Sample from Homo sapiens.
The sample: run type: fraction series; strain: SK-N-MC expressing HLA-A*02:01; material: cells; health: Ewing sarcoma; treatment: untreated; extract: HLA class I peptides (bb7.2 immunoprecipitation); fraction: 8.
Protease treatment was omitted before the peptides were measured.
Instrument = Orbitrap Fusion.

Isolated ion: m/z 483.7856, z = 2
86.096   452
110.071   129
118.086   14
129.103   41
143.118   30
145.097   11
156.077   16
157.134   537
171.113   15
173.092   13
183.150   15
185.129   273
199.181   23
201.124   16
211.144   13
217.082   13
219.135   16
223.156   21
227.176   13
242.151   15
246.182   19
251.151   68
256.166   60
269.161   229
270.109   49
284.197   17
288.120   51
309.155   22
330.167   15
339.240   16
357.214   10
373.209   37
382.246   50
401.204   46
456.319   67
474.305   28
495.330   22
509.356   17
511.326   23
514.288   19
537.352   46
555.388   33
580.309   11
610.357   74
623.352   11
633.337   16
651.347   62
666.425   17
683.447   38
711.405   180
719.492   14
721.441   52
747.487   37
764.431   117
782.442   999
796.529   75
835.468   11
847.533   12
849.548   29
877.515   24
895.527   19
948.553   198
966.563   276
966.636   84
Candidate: AIATDIIHL, probability 0.99
PTMs: none
Chemical formula: C44H75N11O13
Precursor mass error: +2.1 ppm
Bonds covered: 8 of 8
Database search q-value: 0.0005
Protein: ATP-binding cassette sub-family F member 3 (ABCF3, Q9NUQ8)
Residues: 389-397
Organism: Homo sapiens
Explained peaks:
782.442: y7+
157.134: a2+
86.096: Imm-L/I
966.563: prec+
185.129: b2+
269.161: y2+
711.405: y6+
110.071: Imm-H
764.431: y7-H2O+
610.357: y5+
251.151: y2-H2O+
256.166: b3+
288.120: internal ATD
382.246: y3+
270.109: internal ATD-H2O
401.204: internal IATD
877.515: y8-H2O+
199.181: internal II-CO
495.330: y4+
895.527: y8+
330.167: internal TDI
227.176: internal II
217.082: internal TD
173.092: internal AT
145.097: internal AT-CO
835.468: b8+
357.214: b4+
Likely co-fragmented peptide: GLIQVPLKV, 2+, precursor 483.82. Ions: y1+ 118.086, b2+ 171.113, y2+ 246.182, b3+ 284.197, y4+ 456.319, b5+ 511.326, y5+ 555.388, y6+ 683.447, y7+ 796.529